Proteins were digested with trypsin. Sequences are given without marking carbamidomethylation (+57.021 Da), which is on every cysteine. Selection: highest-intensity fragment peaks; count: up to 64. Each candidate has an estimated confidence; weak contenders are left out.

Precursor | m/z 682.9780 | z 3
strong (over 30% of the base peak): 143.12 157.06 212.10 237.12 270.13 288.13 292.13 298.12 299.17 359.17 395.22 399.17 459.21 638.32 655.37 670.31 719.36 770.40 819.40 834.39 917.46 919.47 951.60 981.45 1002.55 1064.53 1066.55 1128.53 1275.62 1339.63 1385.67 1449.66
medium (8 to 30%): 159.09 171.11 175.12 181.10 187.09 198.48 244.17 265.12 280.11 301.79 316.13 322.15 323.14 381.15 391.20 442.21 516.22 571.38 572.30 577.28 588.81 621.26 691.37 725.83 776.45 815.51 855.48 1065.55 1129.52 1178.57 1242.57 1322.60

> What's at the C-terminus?
Residue: arginine (R).

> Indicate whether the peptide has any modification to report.
Yes, the peptide carries oxidation on M14.

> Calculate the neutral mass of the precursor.
2045.912 Da = 3 × (m/z − 1.00728).

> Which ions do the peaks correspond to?
159.09 imm W; 175.12 y1; 288.13 a2; 298.12 b2-H2O; 316.13 b2; 322.15 y2; 359.17 int. PNF; 395.22 y3-CH4SO; 399.17 b3-H2O; 459.21 y3; 572.30 y4; 621.26 int. PNFFD; 638.32 y10-CH4SO++; 655.37 y5-CH4SO; 670.31 y10++; 719.36 y5; 725.83 y11-NH3++; 770.40 y6-CH4SO; 834.39 y6; 917.46 y7-CH4SO; 981.45 y7; 1064.53 y8-CH4SO; 1128.53 y8; 1178.57 y9-CH4SO; 1242.57 y9; 1275.62 y10-CH4SO; 1322.60 y10-NH3; 1339.63 y10; 1449.66 y11-H2O

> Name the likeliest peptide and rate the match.
EWTYQPNFFDFIHM(+15.99)R
P(correct): 0.99
Next best: none

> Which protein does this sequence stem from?
S-adenosyl-L-methionine-dependent methyltransferase (SMACR_06301, A0A8S8Z9E5), residues 200 to 214.

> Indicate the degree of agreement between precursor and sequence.
A theoretical m/z of 682.9771 puts the error at +1.3 ppm.